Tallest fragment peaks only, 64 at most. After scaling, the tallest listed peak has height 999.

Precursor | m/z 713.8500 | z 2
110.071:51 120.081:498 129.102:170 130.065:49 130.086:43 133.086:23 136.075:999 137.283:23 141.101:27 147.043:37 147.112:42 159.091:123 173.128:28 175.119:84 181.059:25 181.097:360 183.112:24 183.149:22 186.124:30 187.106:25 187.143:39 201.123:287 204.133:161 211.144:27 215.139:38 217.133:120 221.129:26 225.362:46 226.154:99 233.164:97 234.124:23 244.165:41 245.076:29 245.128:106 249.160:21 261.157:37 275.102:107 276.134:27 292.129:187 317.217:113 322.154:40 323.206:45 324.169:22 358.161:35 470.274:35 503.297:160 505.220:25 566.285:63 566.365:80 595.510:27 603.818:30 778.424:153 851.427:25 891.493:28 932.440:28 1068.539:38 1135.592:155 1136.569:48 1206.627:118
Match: YQDELFQWLGK - probable
Elemental formula: C68H95N15O19
Calculated monoisotopic mass: 1425.6929 Da
Bonds covered: 6 of 10
Taxon: Homo sapiens
Neutral mass: 1425.685 Da
Stretches of unproven order: Y1-Q2, D3-L5, F6-Q7
Peak labels: 120.081 = immonium F; 129.102 = y_1-18; 130.086 = y_1-17; 136.075 = immonium Y; 147.112 = y_1; 159.091 = immonium W; 186.124 = y_2-18; 187.106 = y_2-17; 204.133 = y_2; 233.164 = int(LF-28); 245.076 = int(DE); 261.157 = int(LF); 275.102 = b_2-17; 276.134 = int(FQ); 292.129 = b_2; 317.217 = y_3; 358.161 = int(DEL); 503.297 = y_4; 778.424 = y_6

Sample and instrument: Sample from Homo sapiens. Sample details: material: urine; clinical group: healthy; extract: protein fraction (ultrafiltration retentate, digested); fraction: fraction 6; method: LC-MS/MS, Q Exactive. Tandem mass spectra were obtained by HCD.